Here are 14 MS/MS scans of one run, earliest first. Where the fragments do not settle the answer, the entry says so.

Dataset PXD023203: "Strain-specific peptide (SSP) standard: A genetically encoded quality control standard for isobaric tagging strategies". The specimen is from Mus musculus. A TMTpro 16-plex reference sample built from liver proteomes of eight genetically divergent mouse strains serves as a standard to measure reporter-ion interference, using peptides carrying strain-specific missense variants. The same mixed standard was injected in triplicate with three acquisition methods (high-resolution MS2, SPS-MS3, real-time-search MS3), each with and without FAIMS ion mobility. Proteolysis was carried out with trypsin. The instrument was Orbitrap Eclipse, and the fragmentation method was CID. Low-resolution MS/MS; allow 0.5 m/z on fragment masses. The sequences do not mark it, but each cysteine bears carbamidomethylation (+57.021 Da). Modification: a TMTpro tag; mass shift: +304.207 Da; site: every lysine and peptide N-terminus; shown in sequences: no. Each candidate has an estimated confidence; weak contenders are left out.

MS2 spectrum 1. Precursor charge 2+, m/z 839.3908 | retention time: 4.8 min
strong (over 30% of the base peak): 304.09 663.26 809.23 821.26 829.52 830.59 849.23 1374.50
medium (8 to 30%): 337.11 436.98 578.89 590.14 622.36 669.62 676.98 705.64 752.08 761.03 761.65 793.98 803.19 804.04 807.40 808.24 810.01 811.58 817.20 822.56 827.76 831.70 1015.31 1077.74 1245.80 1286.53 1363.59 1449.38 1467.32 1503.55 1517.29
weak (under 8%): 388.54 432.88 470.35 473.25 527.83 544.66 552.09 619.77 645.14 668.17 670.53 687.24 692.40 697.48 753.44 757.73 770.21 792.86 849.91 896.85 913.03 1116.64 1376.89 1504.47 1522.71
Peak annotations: 304.09 = y_2, 645.14 = y_5-H2O, 663.26 = y_5, 692.40 = b_3, 849.23 = y_7, 1015.31 = b_6, 1116.64 = b_7, 1374.50 = b_9, 1503.55 = b_10, 1504.47 = b_10 iso1
Top candidate: HHLDGETEEER plus a sodium ion in place of a proton (+21.982 Da), site not determined
Estimated confidence: moderate
Measured neutral mass: 1676.767 Da

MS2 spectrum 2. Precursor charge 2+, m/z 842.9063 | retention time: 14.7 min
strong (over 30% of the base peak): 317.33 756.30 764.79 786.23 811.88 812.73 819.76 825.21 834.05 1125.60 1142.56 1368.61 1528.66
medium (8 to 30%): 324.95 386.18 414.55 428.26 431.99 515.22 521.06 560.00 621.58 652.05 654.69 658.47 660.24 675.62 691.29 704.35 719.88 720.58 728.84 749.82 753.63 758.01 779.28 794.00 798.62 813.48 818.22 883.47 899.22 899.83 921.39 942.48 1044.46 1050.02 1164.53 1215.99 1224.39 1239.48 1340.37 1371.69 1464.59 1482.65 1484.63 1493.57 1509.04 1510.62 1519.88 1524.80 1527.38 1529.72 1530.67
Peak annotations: 317.33 = y_3, 428.26 = y_4-H2O, 521.06 = b_2, 560.00 = y_5, 786.23 = b_4, 834.05 = precursor-H2O²⁺, 883.47 = b_5, 899.22 = y_8, 1125.60 = b_7, 1164.53 = y_10, 1239.48 = b_8, 1368.61 = b_9, 1493.57 = b_11-NH3, 1510.62 = b_11
Top candidate: SENEPIENEAAR and a sodium ion in place of a proton (+21.982 Da), position not fixed by the fragments
Estimated confidence: strong
Measured neutral mass: 1683.798 Da

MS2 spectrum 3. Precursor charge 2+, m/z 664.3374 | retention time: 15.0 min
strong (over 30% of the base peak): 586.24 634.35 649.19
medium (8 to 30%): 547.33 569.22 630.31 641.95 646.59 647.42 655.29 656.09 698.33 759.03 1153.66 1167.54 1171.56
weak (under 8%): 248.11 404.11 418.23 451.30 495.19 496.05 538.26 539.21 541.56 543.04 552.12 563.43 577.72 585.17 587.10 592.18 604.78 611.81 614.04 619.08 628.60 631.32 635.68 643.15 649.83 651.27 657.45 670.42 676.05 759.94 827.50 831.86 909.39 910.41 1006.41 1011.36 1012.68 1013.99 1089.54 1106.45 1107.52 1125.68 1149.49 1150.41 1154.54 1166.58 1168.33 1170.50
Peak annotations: 569.22 = b_2, 630.31 = y_5, 631.32 = y_5 iso1, 655.29 = precursor-H2O²⁺, 670.42 = a_3, 698.33 = b_3, 759.03 = y_6, 759.94 = y_6 iso1, 1006.41 = b_6, 1153.66 = b_7, 1154.54 = b_7 iso1
Top candidate: IEEHGNFR and a sodium ion in place of a proton (+21.982 Da), position not fixed by the fragments
Estimated confidence: strong
Measured neutral mass: 1326.660 Da

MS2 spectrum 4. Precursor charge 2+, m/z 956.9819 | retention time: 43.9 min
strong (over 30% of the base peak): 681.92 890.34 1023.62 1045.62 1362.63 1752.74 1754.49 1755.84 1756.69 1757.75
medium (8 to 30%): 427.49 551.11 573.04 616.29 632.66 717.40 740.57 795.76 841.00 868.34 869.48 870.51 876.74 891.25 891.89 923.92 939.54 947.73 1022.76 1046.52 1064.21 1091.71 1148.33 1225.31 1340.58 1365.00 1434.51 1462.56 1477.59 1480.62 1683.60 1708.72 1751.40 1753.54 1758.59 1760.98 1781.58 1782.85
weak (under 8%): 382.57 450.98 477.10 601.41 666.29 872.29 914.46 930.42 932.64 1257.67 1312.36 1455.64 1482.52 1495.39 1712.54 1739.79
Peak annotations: no assignments
Top candidate: unknown
Measured neutral mass: 1911.949 Da

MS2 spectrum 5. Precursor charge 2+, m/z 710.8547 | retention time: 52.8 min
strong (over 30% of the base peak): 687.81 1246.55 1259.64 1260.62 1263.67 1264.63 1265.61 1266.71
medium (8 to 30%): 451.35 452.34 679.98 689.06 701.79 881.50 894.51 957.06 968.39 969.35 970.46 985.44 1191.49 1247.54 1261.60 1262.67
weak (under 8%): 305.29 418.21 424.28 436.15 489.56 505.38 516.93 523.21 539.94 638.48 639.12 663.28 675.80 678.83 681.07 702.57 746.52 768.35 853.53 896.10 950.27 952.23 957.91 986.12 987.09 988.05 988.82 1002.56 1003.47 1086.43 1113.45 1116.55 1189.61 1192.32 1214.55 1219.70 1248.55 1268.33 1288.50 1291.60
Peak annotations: 424.28 = a_1, 436.15 = y_3-NH3, 452.34 = b_1, 523.21 = y_4-NH3, 663.28 = b_3-H2O, 701.79 = precursor-H2O²⁺, 768.35 = b_4, 853.53 = a_5, 881.50 = b_5, 968.39 = b_6, 969.35 = y_8, 970.46 = y_8 iso1, 1113.45 = b_7-H2O, 1246.55 = b_8, 1247.54 = b_8 iso1
Top candidate: FNS(+27.99)SISYDR
Estimated confidence: moderate
Close rivals: FNSS(+27.99)ISYDR (very weak)
Measured neutral mass: 1419.695 Da

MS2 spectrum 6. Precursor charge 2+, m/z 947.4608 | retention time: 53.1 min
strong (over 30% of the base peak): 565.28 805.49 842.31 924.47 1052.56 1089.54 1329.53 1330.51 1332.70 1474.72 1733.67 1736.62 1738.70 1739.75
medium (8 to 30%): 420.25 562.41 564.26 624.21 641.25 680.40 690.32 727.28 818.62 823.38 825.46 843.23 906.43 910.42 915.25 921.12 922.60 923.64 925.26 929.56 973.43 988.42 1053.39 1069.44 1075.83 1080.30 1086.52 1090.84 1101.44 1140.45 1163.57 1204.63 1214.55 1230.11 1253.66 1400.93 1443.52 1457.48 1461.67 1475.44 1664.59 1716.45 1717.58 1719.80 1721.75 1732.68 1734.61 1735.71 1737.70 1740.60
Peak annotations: 562.41 = b_2, 624.21 = y_5-NH3, 641.25 = y_5, 690.32 = b_3, 805.49 = b_4, 825.46 = y_7, 906.43 = b_5, 988.42 = y_8, 1052.56 = b_6-NH3, 1053.39 = b_6-NH3 iso1, 1069.44 = b_6, 1089.54 = y_9, 1140.45 = b_7, 1204.63 = y_10, 1253.66 = b_8, 1332.70 = y_11, 1461.67 = y_12, 1719.80 = b_12
Top candidate: QEQDTYALS(+27.99)SYTR
Estimated confidence: very weak
Close rivals: QEQDTYALSS(+27.99)YTR (very weak); QEQDTYALSSYT(+27.99)R (very weak)
Measured neutral mass: 1892.907 Da

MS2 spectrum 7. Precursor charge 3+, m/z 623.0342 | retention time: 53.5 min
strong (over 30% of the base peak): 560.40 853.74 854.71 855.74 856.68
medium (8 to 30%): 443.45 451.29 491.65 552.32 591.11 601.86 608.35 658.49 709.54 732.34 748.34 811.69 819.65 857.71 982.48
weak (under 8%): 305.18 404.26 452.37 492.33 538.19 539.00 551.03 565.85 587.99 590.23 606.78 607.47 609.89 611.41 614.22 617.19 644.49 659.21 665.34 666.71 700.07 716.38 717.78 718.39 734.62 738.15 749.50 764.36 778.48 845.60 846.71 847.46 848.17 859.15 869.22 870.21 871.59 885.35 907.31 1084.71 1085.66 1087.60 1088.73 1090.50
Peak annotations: no assignments
Top candidate: no peptide assigned
Measured neutral mass: 1866.081 Da

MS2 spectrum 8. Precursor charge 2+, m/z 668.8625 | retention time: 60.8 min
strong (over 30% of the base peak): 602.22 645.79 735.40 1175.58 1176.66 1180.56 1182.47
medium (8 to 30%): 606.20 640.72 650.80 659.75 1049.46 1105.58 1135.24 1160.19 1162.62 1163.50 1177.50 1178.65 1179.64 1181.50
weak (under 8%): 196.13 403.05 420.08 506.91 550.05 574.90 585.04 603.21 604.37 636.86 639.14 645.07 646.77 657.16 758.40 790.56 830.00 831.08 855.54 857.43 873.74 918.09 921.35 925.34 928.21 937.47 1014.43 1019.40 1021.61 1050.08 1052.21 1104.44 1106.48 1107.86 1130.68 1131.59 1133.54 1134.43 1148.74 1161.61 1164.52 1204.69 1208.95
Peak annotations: 420.08 = b_1, 602.22 = y_4, 603.21 = y_4 iso1, 606.20 = b_3, 659.75 = precursor-H2O²⁺, 735.40 = b_4, 921.35 = b_5, 1049.46 = b_6, 1162.62 = b_7, 1163.50 = b_7 iso1
Top candidate: S(+27.99)SVEWQIR
Estimated confidence: moderate
Close rivals: SS(+27.99)VEWQIR (very weak)
Measured neutral mass: 1335.710 Da

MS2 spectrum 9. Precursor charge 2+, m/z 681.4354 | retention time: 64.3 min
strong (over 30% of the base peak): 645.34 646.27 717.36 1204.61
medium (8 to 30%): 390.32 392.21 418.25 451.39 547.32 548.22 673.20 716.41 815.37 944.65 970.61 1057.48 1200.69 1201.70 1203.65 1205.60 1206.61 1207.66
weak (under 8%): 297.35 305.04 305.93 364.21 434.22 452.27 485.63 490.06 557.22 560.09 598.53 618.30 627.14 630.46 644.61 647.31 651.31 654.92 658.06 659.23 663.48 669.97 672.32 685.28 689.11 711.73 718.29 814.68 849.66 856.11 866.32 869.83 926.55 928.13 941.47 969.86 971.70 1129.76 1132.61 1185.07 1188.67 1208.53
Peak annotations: 390.32 = a_1, 418.25 = b_1, 434.22 = y_1-NH3, 451.39 = y_1, 452.27 = y_1 iso1, 547.32 = b_2, 548.22 = y_2, 618.30 = a_3, 645.34 = y_3, 673.20 = precursor-NH3²⁺, 716.41 = y_4, 717.36 = b_4, 718.29 = b_4 iso1, 815.37 = y_5, 926.55 = y_6-H2O, 944.65 = y_6
Top candidate: IEVAPPK
Estimated confidence: very strong
Elemental formula: C51[13C]14H110N10[15N]4O16 | Backbone bonds with an ion: 6 of 6 | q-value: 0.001 | Measured neutral mass: 1360.856 Da

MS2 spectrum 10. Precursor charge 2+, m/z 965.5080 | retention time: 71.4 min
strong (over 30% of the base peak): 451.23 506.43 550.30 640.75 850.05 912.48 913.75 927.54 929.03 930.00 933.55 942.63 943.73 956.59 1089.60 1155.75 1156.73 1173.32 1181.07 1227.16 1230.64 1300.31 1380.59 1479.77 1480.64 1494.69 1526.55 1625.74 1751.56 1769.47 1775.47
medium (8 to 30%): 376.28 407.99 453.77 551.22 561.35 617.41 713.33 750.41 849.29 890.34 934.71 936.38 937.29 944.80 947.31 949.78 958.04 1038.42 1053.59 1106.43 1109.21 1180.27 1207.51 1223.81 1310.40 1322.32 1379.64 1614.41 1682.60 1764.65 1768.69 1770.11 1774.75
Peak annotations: 451.23 = y_1, 550.30 = y_2, 551.22 = b_2, 750.41 = y_4, 956.59 = precursor-H2O²⁺, 1379.64 = y_10, 1380.59 = b_10, 1479.77 = b_11, 1480.64 = b_11 iso1, 1494.69 = y_11
Top candidate: MDS(+27.99)TANEVEAVK
Estimated confidence: weak
Close rivals: MDST(+27.99)ANEVEAVK (very weak)
Measured neutral mass: 1929.001 Da

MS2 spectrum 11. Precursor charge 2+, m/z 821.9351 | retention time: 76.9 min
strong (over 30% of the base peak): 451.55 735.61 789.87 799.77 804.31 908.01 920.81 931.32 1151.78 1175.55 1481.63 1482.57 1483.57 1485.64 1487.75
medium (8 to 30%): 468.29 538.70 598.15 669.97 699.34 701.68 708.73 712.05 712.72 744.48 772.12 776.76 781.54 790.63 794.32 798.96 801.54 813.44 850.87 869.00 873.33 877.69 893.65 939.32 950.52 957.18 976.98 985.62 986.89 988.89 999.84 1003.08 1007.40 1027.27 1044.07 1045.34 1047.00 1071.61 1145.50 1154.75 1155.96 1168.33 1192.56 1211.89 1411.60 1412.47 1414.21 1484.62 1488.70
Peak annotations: 468.29 = b_1, 598.15 = y_2, 699.34 = y_3, 712.05 = b_3, 931.32 = y_5, 1027.27 = b_6-H2O, 1045.34 = b_6, 1175.55 = y_7, 1192.56 = b_7
Top candidate: YT(+27.99)DTMTFK
Estimated confidence: weak
Measured neutral mass: 1641.856 Da

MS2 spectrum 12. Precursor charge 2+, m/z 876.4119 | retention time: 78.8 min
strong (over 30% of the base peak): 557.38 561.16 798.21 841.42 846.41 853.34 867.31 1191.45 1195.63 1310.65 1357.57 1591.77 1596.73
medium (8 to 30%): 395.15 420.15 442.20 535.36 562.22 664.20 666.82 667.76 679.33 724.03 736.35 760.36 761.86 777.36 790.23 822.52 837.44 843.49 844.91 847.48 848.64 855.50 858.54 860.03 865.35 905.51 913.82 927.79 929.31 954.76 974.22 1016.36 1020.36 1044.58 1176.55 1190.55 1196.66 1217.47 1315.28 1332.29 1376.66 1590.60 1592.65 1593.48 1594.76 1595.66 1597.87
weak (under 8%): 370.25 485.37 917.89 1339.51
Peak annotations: 395.15 = y_3, 420.15 = b_1, 535.36 = b_2, 666.82 = y_11²⁺, 679.33 = b_4, 736.35 = y_6, 837.44 = a_5, 865.35 = b_5, 867.31 = precursor-H2O²⁺, 1016.36 = b_6, 1217.47 = y_10, 1339.51 = b_9-H2O, 1357.57 = b_9
Top candidate: DDGSWEVIEGYR and a sodium ion in place of a proton (+21.982 Da), position not fixed by the fragments
Estimated confidence: weak
Measured neutral mass: 1750.809 Da

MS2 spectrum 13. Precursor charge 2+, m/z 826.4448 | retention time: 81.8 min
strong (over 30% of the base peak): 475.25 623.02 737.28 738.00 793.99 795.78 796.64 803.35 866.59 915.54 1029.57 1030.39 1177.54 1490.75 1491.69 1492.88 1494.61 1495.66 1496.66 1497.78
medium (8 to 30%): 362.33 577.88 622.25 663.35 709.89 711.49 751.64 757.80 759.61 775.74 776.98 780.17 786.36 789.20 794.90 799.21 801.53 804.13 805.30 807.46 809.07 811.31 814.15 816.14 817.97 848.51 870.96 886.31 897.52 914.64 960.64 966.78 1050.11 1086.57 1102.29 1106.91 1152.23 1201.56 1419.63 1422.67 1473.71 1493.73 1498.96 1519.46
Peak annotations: 362.33 = b_1, 475.25 = b_2, 622.25 = b_3, 623.02 = y_3, 737.28 = b_4, 786.36 = y_4, 848.51 = b_5-H2O, 866.59 = b_5, 915.54 = y_5, 1029.57 = b_6, 1086.57 = b_7, 1177.54 = y_7, 1201.56 = b_8
Top candidate: GLFDEYGS(+27.99)K
Estimated confidence: strong
Elemental formula: C63[13C]14H116N12[15N]4O23 | Backbone bonds with an ion: 8 of 8 | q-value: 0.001 | Measured neutral mass: 1650.875 Da

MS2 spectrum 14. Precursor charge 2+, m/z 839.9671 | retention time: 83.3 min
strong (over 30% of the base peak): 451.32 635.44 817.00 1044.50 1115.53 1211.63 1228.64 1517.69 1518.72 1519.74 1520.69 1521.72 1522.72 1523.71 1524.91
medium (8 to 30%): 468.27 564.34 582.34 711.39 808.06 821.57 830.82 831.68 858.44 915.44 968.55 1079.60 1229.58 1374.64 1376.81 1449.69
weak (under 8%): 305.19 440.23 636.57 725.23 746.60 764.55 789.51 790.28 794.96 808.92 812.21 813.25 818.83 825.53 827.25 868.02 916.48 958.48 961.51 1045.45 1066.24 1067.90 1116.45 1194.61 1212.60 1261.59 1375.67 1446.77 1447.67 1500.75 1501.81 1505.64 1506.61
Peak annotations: 440.23 = a_1, 451.32 = y_1, 468.27 = b_1, 564.34 = b_2-H2O or y_2, 582.34 = b_2, 635.44 = y_3, 636.57 = y_3 iso1, 711.39 = b_3, 746.60 = y_4-H2O, 764.55 = y_4, 821.57 = y_5, 830.82 = precursor-H2O²⁺, 858.44 = b_4, 915.44 = b_5, 916.48 = b_5 iso1, 968.55 = y_6, 1044.50 = b_6, 1045.45 = b_6 iso1, 1079.60 = y_7-H2O, 1115.53 = b_7, 1116.45 = b_7 iso1, 1194.61 = y_8-NH3, 1211.63 = y_8, 1212.60 = y_8 iso1, 1228.64 = b_8, 1229.58 = b_8 iso1
Top candidate: YNT(+27.99)FGEALK
Estimated confidence: strong
Elemental formula: C65[13C]14H121N13[15N]4O22 | Backbone bonds with an ion: 8 of 8 | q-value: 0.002 | Measured neutral mass: 1677.920 Da